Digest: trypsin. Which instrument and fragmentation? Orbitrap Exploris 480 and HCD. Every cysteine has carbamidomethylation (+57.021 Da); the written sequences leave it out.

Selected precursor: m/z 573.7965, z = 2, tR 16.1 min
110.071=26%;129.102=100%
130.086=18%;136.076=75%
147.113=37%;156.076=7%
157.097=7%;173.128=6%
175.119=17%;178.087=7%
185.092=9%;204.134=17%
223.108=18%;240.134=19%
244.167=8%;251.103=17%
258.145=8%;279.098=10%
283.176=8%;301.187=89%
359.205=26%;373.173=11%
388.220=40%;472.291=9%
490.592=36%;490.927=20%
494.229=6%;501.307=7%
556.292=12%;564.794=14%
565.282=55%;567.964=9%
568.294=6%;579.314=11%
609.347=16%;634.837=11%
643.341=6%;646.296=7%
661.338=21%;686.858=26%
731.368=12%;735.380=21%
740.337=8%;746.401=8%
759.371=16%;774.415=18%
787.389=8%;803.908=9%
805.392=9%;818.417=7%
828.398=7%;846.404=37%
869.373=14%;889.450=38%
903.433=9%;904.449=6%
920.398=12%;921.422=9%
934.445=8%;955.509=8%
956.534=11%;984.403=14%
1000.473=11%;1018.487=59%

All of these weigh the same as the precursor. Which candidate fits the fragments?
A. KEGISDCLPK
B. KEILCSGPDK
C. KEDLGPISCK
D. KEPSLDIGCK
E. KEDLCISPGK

Option E: KEDLCISPGK. For the b and y ions, the match counts are 7 for A, 6 for B, 8 for C, 5 for D and 15 for E.

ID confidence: 99%
Interpreted peaks: 129.102 is y(1)-H2O; 301.187 is y(3); 1018.487 is y(9); 565.282 is precursor-NH3++; 388.220 is y(4); 889.450 is y(8); 846.404 is b(7); 147.113 is y(1); 661.338 is y(6); 240.134 is b(2)-H2O; 774.415 is y(7); 130.086 is y(1)-NH3; 204.134 is y(2); 759.371 is b(6); 564.794 is precursor-H2O++; 1000.473 is b(9); 373.173 is b(3); 185.092 is int. SP; 283.176 is y(3)-H2O; 258.145 is b(2); 828.398 is b(7)-H2O; 646.296 is b(5); 501.307 is y(5); 157.097 is int. SP-CO